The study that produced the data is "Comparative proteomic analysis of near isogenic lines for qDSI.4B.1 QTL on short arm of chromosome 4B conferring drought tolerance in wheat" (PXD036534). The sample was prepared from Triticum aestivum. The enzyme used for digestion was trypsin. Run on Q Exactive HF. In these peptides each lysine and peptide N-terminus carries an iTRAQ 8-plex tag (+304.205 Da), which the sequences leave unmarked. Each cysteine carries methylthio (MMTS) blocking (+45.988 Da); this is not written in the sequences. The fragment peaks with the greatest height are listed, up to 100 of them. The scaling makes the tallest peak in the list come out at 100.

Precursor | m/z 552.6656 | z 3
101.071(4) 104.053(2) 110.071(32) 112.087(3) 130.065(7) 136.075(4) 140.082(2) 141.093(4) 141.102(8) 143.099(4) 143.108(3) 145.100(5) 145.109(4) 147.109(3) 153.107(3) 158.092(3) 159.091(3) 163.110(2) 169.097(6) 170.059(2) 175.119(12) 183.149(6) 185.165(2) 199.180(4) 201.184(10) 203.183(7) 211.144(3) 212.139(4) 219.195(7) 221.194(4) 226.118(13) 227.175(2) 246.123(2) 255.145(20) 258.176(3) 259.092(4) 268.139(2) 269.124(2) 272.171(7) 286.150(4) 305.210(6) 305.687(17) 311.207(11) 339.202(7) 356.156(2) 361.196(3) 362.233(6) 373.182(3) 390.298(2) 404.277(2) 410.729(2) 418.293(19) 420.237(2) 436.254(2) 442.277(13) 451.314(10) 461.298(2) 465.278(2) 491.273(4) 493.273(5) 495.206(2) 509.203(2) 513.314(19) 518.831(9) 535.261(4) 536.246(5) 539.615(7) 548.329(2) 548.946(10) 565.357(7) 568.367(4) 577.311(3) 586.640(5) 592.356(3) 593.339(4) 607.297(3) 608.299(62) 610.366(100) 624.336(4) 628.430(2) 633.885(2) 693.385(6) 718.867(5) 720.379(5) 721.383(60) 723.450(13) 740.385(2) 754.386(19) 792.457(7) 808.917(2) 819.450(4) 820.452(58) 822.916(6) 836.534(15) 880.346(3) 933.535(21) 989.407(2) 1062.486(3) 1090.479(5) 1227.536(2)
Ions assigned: 175.119 [y1 +R] | 272.171 [y2 +P] | 442.277 [y4 +GL] | 513.314 [y5 +A] | 610.366 [y6 +P] | 305.687 [y6²⁺] | 723.450 [y7 +I] | 836.534 [y8 +I] | 362.233 [b1 +G] | 493.273 [b2 +M] | 608.299 [b3 +D] | 721.383 [b4 +L] | 820.452 [b5 +V] | 933.535 [b6 +I] | 158.092 [y1-NH3] | 255.145 [y2-NH3] | 593.339 [y6-NH3] | 465.278 [a2] | 693.385 [a4] | 792.457 [a5] | 141.102 [PA-CO internal] | 169.097 [PA internal] | 183.149 [IP-CO internal] | 199.180 [II-CO internal] | 211.144 [IP internal] | 226.118 [PAG internal] | 227.175 [II internal] | 339.202 [IPAG internal] | 436.254 [PAGLP internal] | 104.053 [M immonium] | 112.087 [R-NH3 immonium] | 305.210 [tag ion]
Leading candidate: GMDLVIIPAGLPR
Posterior probability: 0.50
Other possibilities: GMDLVIIPAGIPR [0.50]
Mass alone cannot separate the I and L versions.
Precursor neutral mass: 1654.975 Da